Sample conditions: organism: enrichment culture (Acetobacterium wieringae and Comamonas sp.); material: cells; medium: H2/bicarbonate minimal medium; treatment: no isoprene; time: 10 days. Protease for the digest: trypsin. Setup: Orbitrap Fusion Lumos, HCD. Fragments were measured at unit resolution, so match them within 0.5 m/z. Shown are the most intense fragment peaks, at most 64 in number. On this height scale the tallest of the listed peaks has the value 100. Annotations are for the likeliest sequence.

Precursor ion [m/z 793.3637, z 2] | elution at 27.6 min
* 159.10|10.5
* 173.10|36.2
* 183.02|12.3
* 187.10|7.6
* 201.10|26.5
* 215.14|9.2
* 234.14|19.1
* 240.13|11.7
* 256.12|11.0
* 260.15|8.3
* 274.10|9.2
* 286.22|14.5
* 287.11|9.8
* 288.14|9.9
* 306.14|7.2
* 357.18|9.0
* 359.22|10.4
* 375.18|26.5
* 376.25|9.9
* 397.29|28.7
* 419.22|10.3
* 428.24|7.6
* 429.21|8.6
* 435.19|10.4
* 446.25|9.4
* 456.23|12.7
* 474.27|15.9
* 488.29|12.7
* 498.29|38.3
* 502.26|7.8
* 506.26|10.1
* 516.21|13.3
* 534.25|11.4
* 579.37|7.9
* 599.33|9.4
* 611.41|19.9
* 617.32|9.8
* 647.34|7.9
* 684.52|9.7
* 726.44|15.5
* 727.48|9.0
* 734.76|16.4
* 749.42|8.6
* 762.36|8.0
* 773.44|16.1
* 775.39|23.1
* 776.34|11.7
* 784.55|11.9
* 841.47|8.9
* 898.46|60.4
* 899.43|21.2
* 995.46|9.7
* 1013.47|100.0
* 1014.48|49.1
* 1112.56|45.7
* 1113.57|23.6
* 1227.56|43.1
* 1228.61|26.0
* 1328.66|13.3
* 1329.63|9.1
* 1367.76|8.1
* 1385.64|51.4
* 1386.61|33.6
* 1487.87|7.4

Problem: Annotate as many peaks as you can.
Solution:
y9	1013.47
y8	898.46
y13	1385.64
y9 13C	1014.48
y10	1112.56
y11	1227.56
y4	498.29
a2	173.10
y13 13C	1386.61
y3	397.29
b2	201.10
y11 13C	1228.61
y10 13C	1113.57
y8 13C	899.43
y5	611.41
y2	234.14
b5	474.27
y6	726.44
y12	1328.66
b5-H2O	456.23
parent-H2O 2+	784.55
b3-H2O	240.13
b4	359.22
y13-H2O 2+	684.52
y9-H2O	995.46
a5	446.25
y12 13C	1329.63
y6 13C	727.48
y7	841.47

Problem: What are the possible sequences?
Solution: VTGTDVDGDDLTYSK
Probability correct: 99%